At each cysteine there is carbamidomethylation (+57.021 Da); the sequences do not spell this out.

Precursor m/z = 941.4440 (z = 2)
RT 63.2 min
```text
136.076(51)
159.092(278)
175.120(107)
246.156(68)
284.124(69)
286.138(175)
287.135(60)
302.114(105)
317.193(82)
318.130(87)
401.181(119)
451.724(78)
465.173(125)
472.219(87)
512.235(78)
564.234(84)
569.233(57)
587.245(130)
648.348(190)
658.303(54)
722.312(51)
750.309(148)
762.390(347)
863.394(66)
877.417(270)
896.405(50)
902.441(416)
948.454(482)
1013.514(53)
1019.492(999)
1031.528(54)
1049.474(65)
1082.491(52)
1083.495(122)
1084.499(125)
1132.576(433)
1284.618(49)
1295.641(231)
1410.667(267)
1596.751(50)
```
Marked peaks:
136.076 → imm(Y)
159.092 → imm(W)
175.120 → y1
246.156 → y2
286.138 → b3
302.114 → WD internal
317.193 → y3
401.181 → DVW internal
465.173 → WDY internal
472.219 → b4
569.233 → b5-H2O
587.245 → b5
648.348 → y6
722.312 → a6
750.309 → b6
762.390 → y7
863.394 → b7
877.417 → y8
948.454 → y9
1019.492 → y10
1132.576 → y11
1295.641 → y12
1410.667 → y13
1596.751 → y14
Proposed sequence: ADVWDYIAADNPYAAAR (99%)
PTMs: none | Theoretical neutral mass: 1880.8693 Da | Mass error: +2.2 ppm | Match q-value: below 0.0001 | Protein match: Type II toxin-antitoxin system mRNA interferase toxin, RelE/StbE family (GPY51_20230, A0A6L9JP73) | Organism: Photorhabdus laumondii | Neutral mass: 1880.873 Da
Looks chimeric with: TTDVTGTIELPEGVEMVM[+15.9949]PGDNIQMK/3 at m/z 941.12, with b3 318.130, y8 902.441, b10 1031.528, y9 1049.474

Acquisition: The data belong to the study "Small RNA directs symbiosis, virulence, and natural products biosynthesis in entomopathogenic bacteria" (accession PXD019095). The sample comes from Photorhabdus laumondii. The peptides result from digestion with trypsin. Acquired on Q Exactive.